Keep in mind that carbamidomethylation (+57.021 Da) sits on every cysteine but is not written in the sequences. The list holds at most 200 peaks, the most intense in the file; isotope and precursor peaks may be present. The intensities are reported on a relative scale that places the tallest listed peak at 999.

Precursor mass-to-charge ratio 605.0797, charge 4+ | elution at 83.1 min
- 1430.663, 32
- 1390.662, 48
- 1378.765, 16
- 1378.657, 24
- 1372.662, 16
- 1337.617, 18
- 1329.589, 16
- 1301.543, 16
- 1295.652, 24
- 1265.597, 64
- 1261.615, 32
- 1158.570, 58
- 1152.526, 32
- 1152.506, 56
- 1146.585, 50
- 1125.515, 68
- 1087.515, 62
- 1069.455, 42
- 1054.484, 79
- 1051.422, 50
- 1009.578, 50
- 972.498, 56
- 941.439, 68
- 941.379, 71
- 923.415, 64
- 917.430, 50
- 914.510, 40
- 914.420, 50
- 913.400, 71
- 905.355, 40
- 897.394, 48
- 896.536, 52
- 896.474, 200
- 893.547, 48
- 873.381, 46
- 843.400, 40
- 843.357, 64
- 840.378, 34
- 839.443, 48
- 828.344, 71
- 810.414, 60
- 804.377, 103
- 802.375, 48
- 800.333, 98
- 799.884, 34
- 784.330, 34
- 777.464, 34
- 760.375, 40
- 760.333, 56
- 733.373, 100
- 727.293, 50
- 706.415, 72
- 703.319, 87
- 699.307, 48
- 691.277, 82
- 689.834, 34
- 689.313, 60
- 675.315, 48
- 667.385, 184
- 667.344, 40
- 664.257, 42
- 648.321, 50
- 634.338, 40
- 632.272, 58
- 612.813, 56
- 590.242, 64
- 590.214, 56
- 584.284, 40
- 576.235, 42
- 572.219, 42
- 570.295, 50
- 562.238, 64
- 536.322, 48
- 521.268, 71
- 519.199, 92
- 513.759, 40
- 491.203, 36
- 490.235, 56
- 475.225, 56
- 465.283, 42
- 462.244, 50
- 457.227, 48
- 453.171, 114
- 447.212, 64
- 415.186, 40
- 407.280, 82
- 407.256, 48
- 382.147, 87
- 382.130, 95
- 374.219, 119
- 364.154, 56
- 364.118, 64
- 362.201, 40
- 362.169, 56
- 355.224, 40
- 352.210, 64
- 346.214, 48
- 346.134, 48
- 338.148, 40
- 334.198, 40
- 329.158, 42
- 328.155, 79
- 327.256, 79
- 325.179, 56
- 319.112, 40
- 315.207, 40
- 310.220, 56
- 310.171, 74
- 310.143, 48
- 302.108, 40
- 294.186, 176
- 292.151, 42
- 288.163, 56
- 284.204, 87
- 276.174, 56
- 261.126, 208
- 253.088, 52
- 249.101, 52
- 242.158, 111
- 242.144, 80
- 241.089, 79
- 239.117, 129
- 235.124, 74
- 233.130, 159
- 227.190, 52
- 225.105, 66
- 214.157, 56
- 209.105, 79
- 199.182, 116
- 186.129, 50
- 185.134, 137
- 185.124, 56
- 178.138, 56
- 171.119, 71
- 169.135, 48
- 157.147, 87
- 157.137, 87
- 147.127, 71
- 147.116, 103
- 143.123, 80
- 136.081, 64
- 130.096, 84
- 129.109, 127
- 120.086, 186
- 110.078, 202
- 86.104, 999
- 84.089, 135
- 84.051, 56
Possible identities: {"IAGIIITHAHEDHIGATPYLFK": "90%"}
Formula: C113H173N29O30
Precursor error: -0.3 ppm
Matched intensity: 13%
Protein's organism: Helicobacter pylori
Observed mass: 2416.290 Da
Fragment annotation: y1 (147.12), a2 (157.14), b2 (185.12), a3 (214.16), b3 (242.14), y2-H2O (276.17), y2 (294.19), y5^2 (334.20), b4 (355.22), y3 (407.26), y5 (667.39), y14^2 (799.88), y7 (839.44), y8 (896.47), y9 (1009.58), y10 (1146.59), y11 (1261.62), y12-H2O (1372.66), y12 (1390.66)

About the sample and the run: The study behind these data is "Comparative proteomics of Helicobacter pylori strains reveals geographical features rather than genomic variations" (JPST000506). Sample details: organism: Helicobacter pylori. The peptides come from proteins digested with trypsin.